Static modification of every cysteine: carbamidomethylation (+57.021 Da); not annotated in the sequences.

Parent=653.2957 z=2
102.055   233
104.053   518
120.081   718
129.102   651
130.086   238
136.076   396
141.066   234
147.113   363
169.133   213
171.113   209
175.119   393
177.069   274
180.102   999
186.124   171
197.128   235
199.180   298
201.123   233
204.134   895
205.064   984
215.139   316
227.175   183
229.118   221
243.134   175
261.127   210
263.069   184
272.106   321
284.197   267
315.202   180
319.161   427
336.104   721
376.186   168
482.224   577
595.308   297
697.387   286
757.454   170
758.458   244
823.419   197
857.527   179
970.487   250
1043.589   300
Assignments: y1 147.113 | y2 204.134 | y3 319.161 | y4 482.224 | y5 595.308 | y7 823.419 | y8 970.487 | b2 205.064 | b3 336.104 | y1-18 129.102 | y1-17 130.086 | y2-18 186.124 | b2-64 141.066 | b3-64 272.106 | a2 177.069 | internal II-28 199.180 | internal DI-28 201.123 | internal II 227.175 | internal DI 229.118 | internal FDI 376.186 | Imm-M 104.053 | Imm-F 120.081 | Imm-Y 136.076
Matches:
  M[+15.9949]GMFDIIYDGK	95%
Modifications: oxidation on M1 | Chemical formula: C58H88N12O18S2 | Theoretical neutral mass: 1304.5781 Da | Backbone bonds with an ion: 8 of 10 | Protein match: Glutamate decarboxylase (gadB, B6EJL8) | Location: 358-368 | Taxon: Aliivibrio salmonicida

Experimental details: Sampled organism(s): Aliivibrio salmonicida LFI1238. Recorded for this sample: strain: LFI1238; medium: minimal medium with 1% beta-chitin as sole carbon source; time: mid-exponential phase. Proteins were cut into peptides with trypsin. The instrument in this experiment was Q Exactive; ions were fragmented by HCD.